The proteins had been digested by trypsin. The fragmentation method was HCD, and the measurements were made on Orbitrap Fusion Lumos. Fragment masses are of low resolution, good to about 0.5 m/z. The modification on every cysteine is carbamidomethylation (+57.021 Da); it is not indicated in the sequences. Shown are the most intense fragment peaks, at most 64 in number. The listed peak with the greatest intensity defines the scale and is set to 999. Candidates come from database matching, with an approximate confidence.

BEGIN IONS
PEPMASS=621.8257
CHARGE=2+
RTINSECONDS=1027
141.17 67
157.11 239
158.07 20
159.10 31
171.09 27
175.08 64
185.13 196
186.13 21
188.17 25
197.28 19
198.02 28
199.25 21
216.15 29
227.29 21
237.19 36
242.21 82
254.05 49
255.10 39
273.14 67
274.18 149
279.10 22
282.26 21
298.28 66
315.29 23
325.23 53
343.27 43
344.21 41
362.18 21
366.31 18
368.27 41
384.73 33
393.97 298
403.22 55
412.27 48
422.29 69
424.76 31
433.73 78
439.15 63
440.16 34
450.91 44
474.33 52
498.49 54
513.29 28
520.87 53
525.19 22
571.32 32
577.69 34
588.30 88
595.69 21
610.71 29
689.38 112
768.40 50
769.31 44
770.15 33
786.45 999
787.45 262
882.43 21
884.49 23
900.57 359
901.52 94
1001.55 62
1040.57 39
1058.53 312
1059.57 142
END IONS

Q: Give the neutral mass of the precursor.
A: Applying (m/z − 1.00728) × 2 yields 1241.637 Da.

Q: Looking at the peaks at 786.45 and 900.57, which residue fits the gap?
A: The peaks are 114.12 apart, matching asparagine (N) with residue mass 114.04.

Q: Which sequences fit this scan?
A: {"ALGTNPTNAEVR": "near certain"}

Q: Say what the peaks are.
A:
y1	175.08
y2	274.18
y3	403.22
y4	474.33
y5	588.30
y6	689.38
y7	786.45
y7^2+	393.97
y8	900.57
y9	1001.55
y10	1058.53
b2	185.13
b3	242.21
b4	343.27
y5-17	571.32
y7-18	768.40
y8-18	882.43
b4-18	325.23
b5-18	439.15
a4	315.29
a2 or y1-18	157.11
y7 isotope	787.45
y8 isotope	901.52
y10 isotope	1059.57

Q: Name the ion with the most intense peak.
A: You are looking at y7 at m/z 786.45, which corresponds to the last 7 residues (PTNAEVR), charge 1+.

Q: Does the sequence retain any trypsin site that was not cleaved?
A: No.